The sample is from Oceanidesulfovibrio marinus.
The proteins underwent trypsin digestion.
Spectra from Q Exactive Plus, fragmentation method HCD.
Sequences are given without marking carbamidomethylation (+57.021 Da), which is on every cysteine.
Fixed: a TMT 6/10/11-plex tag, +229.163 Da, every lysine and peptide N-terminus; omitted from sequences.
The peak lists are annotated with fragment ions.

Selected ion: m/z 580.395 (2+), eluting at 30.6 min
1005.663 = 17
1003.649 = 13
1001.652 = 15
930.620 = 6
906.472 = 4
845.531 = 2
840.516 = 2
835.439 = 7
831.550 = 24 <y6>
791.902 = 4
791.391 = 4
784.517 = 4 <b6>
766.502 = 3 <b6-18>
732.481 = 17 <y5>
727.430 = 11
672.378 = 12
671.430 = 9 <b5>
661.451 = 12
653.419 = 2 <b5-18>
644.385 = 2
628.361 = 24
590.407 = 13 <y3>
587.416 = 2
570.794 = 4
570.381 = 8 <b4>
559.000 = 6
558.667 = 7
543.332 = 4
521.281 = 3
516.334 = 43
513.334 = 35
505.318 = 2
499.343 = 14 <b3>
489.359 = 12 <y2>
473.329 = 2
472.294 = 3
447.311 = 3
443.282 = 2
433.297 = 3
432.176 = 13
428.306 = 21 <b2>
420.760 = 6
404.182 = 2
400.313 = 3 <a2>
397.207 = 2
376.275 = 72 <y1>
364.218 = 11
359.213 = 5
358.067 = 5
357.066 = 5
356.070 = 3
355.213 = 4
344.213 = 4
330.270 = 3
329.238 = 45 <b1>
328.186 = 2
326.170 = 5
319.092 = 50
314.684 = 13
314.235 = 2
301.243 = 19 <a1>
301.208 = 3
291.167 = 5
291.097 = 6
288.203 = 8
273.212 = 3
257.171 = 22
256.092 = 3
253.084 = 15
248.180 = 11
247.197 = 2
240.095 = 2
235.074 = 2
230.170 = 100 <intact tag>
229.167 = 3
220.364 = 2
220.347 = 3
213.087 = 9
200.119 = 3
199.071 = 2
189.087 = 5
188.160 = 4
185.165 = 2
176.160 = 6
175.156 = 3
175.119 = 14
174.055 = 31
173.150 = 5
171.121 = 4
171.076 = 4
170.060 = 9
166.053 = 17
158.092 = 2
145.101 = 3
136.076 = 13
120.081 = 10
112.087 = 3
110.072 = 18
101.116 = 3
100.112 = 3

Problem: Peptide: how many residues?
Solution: Number of residues: 7.

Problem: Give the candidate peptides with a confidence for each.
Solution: VVAATIK (confidence 99%)